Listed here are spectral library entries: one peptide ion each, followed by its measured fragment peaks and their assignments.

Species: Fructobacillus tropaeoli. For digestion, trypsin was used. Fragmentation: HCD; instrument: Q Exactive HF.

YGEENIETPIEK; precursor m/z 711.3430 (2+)
(52.047 2.44)
(54.897 2.52)
(65.158 2.29)
(70.066 9.13) [imm(P)]
(72.081 3.94)
(81.305 2.65)
(84.045 7.14) [imm(E-18)]
(84.081 9.79) [imm(K-17)]
(86.097 15.98) [imm(L/I)]
(91.055 3.26)
(102.055 20.70) [imm(E)]
(115.812 2.55)
(129.102 12.73) [y1-18]
(130.086 5.56) [y1-17]
(136.076 100.00) [imm(Y)]
(136.970 2.58)
(147.101 2.66)
(147.112 16.39) [y1]
(148.075 3.52)
(183.149 4.59) [PI-28 internal]
(186.087 3.66)
(187.071 15.65) [GE internal]
(193.097 13.39) [a2]
(200.104 2.59)
(204.066 2.45)
(211.145 5.29) [PI internal]
(212.318 19.84)
(212.344 28.32)
(221.092 39.92) [b2]
(233.092 4.98)
(240.132 4.65)
(241.081 9.00) [EE-18 internal]
(244.093 6.26) [EN internal]
(258.144 16.10) [y2-18]
(259.093 9.28) [EE internal]
(274.675 2.53)
(276.156 16.38) [y2]
(303.751 9.48)
(304.127 2.55)
(310.140 3.12)
(311.170 3.96)
(316.114 9.06) [GEE internal]
(340.186 12.35) [PIE internal]
(350.133 24.93) [b3]
(355.125 6.44) [EEN-18 internal]
(373.133 4.39) [EEN internal]
(414.103 4.01)
(447.153 4.86)
(465.167 3.36)
(479.178 9.19) [b4]
(486.292 59.52) [y4]
(517.289 3.33)
(569.329 4.13) [y5-18]
(576.202 3.67) [b5-17]
(587.338 17.61) [y5]
(604.920 2.62)
(643.774 3.39)
(661.278 4.45)
(698.367 4.24) [y6-18]
(716.383 18.14) [y6]
(829.473 3.36) [y7]
(1043.722 3.03)
Confidence in the match: 0.99

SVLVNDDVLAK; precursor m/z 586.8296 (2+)
(55.055 2.99)
(60.045 2.08) [a1]
(69.070 1.94)
(70.066 7.43)
(72.077 2.61)
(72.081 40.80) [imm(V)]
(74.060 7.10)
(84.045 5.80)
(86.097 100.00) [imm(L/I)]
(87.056 3.07) [imm(N)]
(101.071 10.01)
(102.055 4.68)
(110.071 2.36)
(114.092 1.89)
(129.102 2.47) [y1-18]
(130.086 3.90) [y1-17]
(136.075 5.78)
(147.112 3.90) [y1]
(159.113 69.92) [a2]
(173.128 2.11)
(175.119 3.31)
(183.147 1.64)
(185.093 2.07)
(185.165 23.84) [VL-28 internal]
(187.108 47.24) [b2]
(201.087 1.94)
(203.102 3.89)
(212.621 10.46)
(212.647 11.93)
(213.159 7.92) [VL internal]
(215.139 12.94)
(218.149 6.81) [y2]
(230.077 1.79) [ND internal]
(231.097 2.80)
(237.124 2.45)
(240.098 3.46)
(243.133 7.83)
(247.106 3.18)
(255.170 3.80)
(258.107 4.33)
(264.133 1.86)
(275.099 2.28)
(282.181 1.97) [b3-18]
(284.159 2.37)
(300.190 15.67) [b3]
(303.728 6.88)
(327.199 1.97) [LVN internal]
(330.130 1.59) [DDV internal]
(331.233 9.21) [y3]
(345.103 5.67) [NDD internal]
(371.194 3.03)
(389.247 2.11)
(414.548 1.88)
(430.301 4.06) [y4]
(444.170 6.49) [VNDD internal]
(526.308 4.69)
(545.327 1.61) [y5]
(557.254 4.00)
(704.360 2.62)
(736.445 7.87)
(774.399 5.26) [y7]
(808.557 1.64)
(931.090 1.82)
(943.010 1.69)
Confidence in the match: 0.99

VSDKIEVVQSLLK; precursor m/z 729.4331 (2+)
(55.055 2.42)
(56.050 3.04)
(60.045 2.93) [imm(S)]
(70.066 4.47)
(72.081 60.06) [imm(V)]
(74.061 5.16)
(84.045 5.02) [imm(E-18)]
(84.081 29.83) [imm(K-17)]
(86.097 70.51) [imm(L/I)]
(101.072 6.40) [imm(Q)]
(102.055 2.87) [imm(E)]
(104.053 3.70)
(110.071 4.86)
(120.081 31.62)
(129.091 2.99)
(129.102 100.00) [y1-18]
(129.114 3.07)
(130.087 13.05) [y1-17]
(136.076 5.62)
(147.113 37.01) [y1]
(159.113 10.15) [a2]
(169.097 3.60) [b2-18]
(173.129 5.24) [SL-28 internal]
(187.108 9.01) [b2]
(187.144 4.68)
(201.123 7.79) [SL internal]
(226.119 23.94)
(228.134 3.78) [VQ internal]
(229.117 2.50) [EV internal]
(242.185 4.59) [y2-18]
(244.129 37.16) [DK internal]
(245.077 3.06)
(255.708 2.51)
(258.108 4.02)
(260.197 24.94) [y2]
(284.123 5.97) [b3-18]
(284.198 2.89)
(296.198 3.85)
(302.133 5.36) [b3]
(303.719 8.42)
(303.761 4.51)
(313.151 9.75) [SDK-18 internal]
(331.161 10.00) [SDK internal]
(342.203 3.13) [IEV internal]
(357.213 4.48) [DKI internal]
(373.282 7.75) [y3]
(412.218 7.06) [b4-18]
(430.229 17.59) [b4]
(444.245 7.02) [SDKI internal]
(460.312 13.61) [y4]
(515.318 5.01) [a5]
(525.302 10.01) [b5-18]
(543.314 20.25) [b5]
(571.351 4.05) [y5-17]
(588.367 7.78) [y5]
(638.348 2.80)
(672.352 5.06) [b6]
(687.439 10.43) [y6]
(714.768 4.58)
(771.427 3.70) [b7]
(786.504 8.09) [y7]
(915.549 8.15) [y8]
(1063.768 2.90)
(1247.838 3.32)
Confidence in the match: 0.99

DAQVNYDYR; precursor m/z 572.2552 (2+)
(56.050 4.05)
(70.066 10.37)
(72.081 18.55) [imm(V)]
(74.061 5.20)
(84.045 27.25) [imm(Q-17)]
(84.081 9.52)
(86.097 36.72)
(87.056 4.57) [imm(N)]
(88.040 16.32) [a1]
(101.071 100.00) [imm(Q)]
(101.079 2.64)
(102.055 6.40)
(110.071 4.58)
(112.087 2.35) [imm(R-17)]
(120.081 3.77)
(129.065 3.56)
(129.102 15.36)
(130.086 3.34)
(136.076 10.86) [imm(Y)]
(141.066 8.44)
(143.118 2.91)
(145.097 4.33)
(147.113 5.14)
(158.092 2.96) [y1-17]
(159.076 62.45) [a2]
(169.061 3.39) [b2-18]
(173.092 5.58)
(175.119 16.32) [y1]
(182.129 6.31)
(183.077 2.56)
(183.113 17.11)
(186.087 5.52)
(187.071 43.36) [b2]
(199.071 2.63)
(200.102 7.04) [AQ internal]
(200.139 9.70) [QV-28 internal]
(201.124 2.43)
(204.097 19.91)
(211.108 3.44)
(212.697 27.95)
(227.066 4.85)
(228.133 2.89) [QV internal]
(242.185 2.67)
(245.076 9.14)
(250.118 2.65) [NY-28 internal]
(278.113 2.51) [NY internal]
(297.118 6.63) [b3-18]
(303.742 8.18)
(312.158 2.42)
(315.130 30.96) [b3]
(321.156 3.60) [y2-17]
(325.149 4.98)
(338.182 83.15) [y2]
(340.150 4.13)
(355.195 2.78)
(373.209 14.10)
(414.200 3.49) [b4]
(453.207 10.27) [y3]
(501.302 2.47)
(544.311 2.64)
(616.270 7.43) [y4]
(713.298 2.42)
(730.314 18.24) [y5]
(829.381 7.30) [y6]
Confidence in the match: 0.99

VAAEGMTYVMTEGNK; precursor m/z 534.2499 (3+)
(55.055 8.24)
(56.050 13.42)
(61.011 4.52)
(72.081 100.00) [imm(V)]
(72.086 3.17)
(74.061 14.73) [y1^2+]
(84.045 7.79) [imm(E-18)]
(84.081 6.91) [imm(K-17)]
(86.097 23.78)
(88.039 2.85)
(101.071 3.74)
(102.055 4.33) [imm(E)]
(104.053 29.79) [imm(M)]
(110.071 2.88)
(115.086 2.40) [AA-28 internal]
(119.049 2.23)
(120.081 2.49)
(129.102 20.03) [y1-18]
(130.086 3.12) [y1-17]
(136.063 2.20)
(136.076 67.68) [imm(Y)]
(143.082 2.95) [AA internal]
(143.117 15.25) [a2]
(147.112 6.13) [y1]
(155.117 4.76)
(169.061 2.19)
(171.112 14.10) [b2]
(173.091 2.56) [AE-28 internal]
(175.119 3.00)
(200.138 3.10)
(201.086 5.74) [AE internal]
(203.121 4.62)
(205.099 2.09) [MT-28 internal]
(215.085 3.61) [MT-18 internal]
(226.119 3.97)
(228.132 2.09)
(231.096 3.47) [TE internal]
(233.094 3.04) [MT internal]
(235.143 4.61)
(237.123 4.05)
(239.094 2.34)
(242.150 2.12) [b3]
(258.107 4.83) [AEG internal]
(261.157 3.79) [y2]
(283.138 2.72)
(303.735 10.04)
(318.176 14.03) [y3]
(329.142 2.43)
(332.162 2.26) [VMT internal]
(371.188 2.19) [b4]
(383.140 3.00)
(384.187 2.58)
(401.149 2.31)
(429.208 4.62) [y4-18]
(447.220 8.26) [y4]
(475.226 2.36)
(511.248 2.36)
(548.267 17.46) [y5]
(642.288 4.03) [b7-18]
(661.297 2.98) [y6-18]
(674.307 2.45)
(679.304 14.29) [y6]
(714.095 2.04)
(778.382 3.32) [y7]
Confidence in the match: 0.99